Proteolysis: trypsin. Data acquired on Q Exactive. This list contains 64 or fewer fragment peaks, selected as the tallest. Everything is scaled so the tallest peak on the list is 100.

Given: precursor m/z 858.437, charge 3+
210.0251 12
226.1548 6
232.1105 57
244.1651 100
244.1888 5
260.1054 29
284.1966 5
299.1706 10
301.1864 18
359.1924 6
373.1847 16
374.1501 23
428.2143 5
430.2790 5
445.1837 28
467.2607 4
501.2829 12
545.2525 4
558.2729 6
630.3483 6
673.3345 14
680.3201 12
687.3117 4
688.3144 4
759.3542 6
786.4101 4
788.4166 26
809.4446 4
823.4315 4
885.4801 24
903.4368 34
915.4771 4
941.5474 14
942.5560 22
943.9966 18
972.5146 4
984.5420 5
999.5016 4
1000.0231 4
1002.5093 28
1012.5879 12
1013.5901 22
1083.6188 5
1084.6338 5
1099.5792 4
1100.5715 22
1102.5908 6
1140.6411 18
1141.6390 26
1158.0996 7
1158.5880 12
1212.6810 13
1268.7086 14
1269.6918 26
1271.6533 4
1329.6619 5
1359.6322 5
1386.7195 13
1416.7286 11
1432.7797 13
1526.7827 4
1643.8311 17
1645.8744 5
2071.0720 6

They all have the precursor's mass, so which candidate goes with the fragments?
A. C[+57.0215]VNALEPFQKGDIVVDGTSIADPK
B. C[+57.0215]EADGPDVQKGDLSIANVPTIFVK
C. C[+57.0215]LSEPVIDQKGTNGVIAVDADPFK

Candidate A. Ion types: b and y; matched: 17 for A, 0 for B and 0 for C.

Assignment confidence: confident
Annotation: y2 at 244.17; y3 at 359.19; y6 at 630.35; y8 at 788.42; y9 at 903.44; y10 at 1002.51; y14 at 1386.72; y18 2+ at 944.00; y21 2+ at 1100.57; b2 at 260.11; b3 at 374.15; b4 at 445.18; b5 at 558.27; b6 at 687.31; b12 at 1359.63; b12 2+ at 680.32; b14 2+ at 786.41; y2-H2O at 226.15; y19-H2O 2+ at 999.50; y19-NH3 2+ at 1000.02; a2 at 232.11; internal-NAL at 299.17; internal-PFQ at 373.18; internal-NALE at 428.21; internal-PFQK at 501.28; internal-PFQKGD at 673.33
Another precursor seems to contribute: VAIYGAGAAGNQLVAALR, charge 2, m/z 857.99; its peaks: b3 at 284.20; y4 at 430.28; y9 at 941.55; y10 at 1012.59; y11 at 1083.62; y12 at 1140.64; y14 at 1268.71